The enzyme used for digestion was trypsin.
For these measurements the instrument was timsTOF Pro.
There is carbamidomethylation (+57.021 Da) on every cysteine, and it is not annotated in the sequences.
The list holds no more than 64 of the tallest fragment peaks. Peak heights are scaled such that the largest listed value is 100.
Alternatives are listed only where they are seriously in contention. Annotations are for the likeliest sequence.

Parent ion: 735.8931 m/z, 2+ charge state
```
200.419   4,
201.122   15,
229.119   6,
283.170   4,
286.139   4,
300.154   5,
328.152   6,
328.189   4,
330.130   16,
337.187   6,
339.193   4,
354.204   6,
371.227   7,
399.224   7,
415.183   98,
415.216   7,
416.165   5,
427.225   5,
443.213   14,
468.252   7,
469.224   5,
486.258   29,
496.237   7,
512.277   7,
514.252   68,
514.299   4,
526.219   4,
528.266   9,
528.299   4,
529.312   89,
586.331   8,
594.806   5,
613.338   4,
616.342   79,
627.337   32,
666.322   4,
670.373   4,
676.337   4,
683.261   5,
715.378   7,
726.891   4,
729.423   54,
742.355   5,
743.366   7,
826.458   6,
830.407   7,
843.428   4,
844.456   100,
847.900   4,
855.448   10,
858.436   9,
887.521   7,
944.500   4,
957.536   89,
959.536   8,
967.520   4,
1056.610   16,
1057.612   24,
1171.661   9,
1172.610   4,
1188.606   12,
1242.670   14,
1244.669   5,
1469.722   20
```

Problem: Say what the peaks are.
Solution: 529.312: y5; 616.342: y6; 729.423: y7; 844.456: y8; 957.536: y9; 1056.610: y10; 1242.670: y12; 229.119: b2; 300.154: b3; 415.183: b4; 514.252: b5; 627.337: b6; 742.355: b7; 855.448: b8; 512.277: y5-NH3; 496.237: b5-H2O; 201.122: a2; 486.258: a5; 726.891: p-H2O(2+); 286.139: internal ADV; 328.189: internal DVL; 399.224: internal IADV; 443.213: internal DVLD

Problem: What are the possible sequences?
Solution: DIADVLDLSPGTVR (0.99)

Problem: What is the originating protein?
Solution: Two-component response regulator (CCNA_01208, A0A0H3C6S3), residues 160 to 173.

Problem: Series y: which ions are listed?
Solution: y5, y6, y7, y8, y9, y10 and y12.

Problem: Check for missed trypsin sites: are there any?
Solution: No, none.

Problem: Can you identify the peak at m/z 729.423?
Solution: The annotation at m/z 729.423 is y7, which stands for the last 7 residues (LSPGTVR), charge 1+.